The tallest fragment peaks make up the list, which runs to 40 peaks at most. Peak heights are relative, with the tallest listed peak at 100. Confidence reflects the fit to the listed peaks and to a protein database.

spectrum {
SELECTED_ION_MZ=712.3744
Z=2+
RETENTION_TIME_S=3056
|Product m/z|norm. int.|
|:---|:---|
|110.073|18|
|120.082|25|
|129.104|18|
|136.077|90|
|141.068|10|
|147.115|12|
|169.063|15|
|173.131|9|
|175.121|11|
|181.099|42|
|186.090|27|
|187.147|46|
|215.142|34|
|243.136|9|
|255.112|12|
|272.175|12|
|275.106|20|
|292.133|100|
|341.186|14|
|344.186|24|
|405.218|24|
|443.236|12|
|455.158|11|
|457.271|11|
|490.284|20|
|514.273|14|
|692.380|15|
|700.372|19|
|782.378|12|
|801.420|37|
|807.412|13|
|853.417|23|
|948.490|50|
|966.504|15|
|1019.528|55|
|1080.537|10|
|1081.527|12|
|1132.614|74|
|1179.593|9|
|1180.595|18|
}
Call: YQLAFTGEELPR
Match confidence: secure
Competing matches: n/a
Molecular formula: C65H98N16O20
Theoretical neutral mass: 1422.7143 Da
Share of listed intensity explained: 52%
Bond coverage: 7 of 11
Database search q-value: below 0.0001
Assigned peaks: 175.121 y1; 272.175 y2; 700.372 y6; 801.420 y7; 948.490 y8; 1019.528 y9; 1132.614 y10; 292.133 b2; 405.218 b3; 275.106 b2-NH3; 243.136 EL internal; 120.082 imm. F; 136.077 imm. Y
Probable second peptide in the scan: TIELIASENFASK/2 at m/z 711.89, with 147.115 y1; 215.142 b2; 344.186 b3; 457.271 b4; 782.378 y7; 853.417 y8; 966.504 y9

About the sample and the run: Enzyme used for proteolysis: trypsin. Setup: Q Exactive HF-X, HCD.